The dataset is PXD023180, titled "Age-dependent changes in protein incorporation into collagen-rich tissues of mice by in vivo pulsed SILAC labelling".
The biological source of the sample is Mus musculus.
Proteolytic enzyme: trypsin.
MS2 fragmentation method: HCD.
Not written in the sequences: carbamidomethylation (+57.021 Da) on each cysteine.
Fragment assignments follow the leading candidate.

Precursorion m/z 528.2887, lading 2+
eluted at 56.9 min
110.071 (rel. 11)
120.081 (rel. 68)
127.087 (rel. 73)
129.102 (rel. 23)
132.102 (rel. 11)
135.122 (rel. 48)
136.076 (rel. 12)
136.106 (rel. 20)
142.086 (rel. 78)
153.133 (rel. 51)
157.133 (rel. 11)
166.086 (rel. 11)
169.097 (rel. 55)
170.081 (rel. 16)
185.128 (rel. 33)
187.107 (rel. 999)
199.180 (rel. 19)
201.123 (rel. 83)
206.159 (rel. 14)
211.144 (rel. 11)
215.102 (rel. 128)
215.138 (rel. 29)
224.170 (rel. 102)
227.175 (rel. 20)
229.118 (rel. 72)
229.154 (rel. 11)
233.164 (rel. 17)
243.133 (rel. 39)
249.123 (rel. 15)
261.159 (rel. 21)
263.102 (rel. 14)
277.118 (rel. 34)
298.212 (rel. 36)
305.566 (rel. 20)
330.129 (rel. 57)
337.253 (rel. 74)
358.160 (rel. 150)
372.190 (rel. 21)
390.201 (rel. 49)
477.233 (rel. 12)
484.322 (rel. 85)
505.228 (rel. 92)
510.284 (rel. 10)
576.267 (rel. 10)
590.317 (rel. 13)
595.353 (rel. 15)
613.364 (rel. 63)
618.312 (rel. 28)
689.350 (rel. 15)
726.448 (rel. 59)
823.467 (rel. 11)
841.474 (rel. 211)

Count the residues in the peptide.
Residue count: 9.

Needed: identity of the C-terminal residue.
Lysine [K].

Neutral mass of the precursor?
By the relation M = (m/z − 1.00728) × 2, M is 1054.563 Da.

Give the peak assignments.
153.133 = y1; 224.170 = y2; 337.253 = y3; 484.322 = y4; 613.364 = y5; 726.448 = y6; 841.474 = y7; 215.102 = b2; 330.129 = b3; 135.122 = y1-18; 136.106 = y1-17; 206.159 = y2-18; 595.353 = y5-18; 823.467 = y7-18; 187.107 = a2; 157.133 = internal LA-28; 185.128 = internal LA; 201.123 = internal DL-28; 215.138 = internal LE-28; 229.118 = internal DL; 233.164 = internal FL-28; 243.133 = internal LE; 249.123 = internal EF-28; 261.159 = internal FL; 277.118 = internal EF; 358.160 = internal DLE; 372.190 = internal LEF-18; 390.201 = internal LEF; 505.228 = internal DLEF; 120.081 = immonium F

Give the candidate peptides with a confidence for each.
DVDLEFLAK[+6.0201] [high]

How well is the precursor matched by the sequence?
Referenced to the computed m/z of 528.2894, the error is -1.3 ppm.

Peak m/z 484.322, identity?
m/z 484.322 = y4; the last 4 residues (FLAK), charge 1+.

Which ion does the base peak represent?
The ion observed at m/z 187.107 is a2. It represents the first 2 residues (DV), charge 1+, minus CO.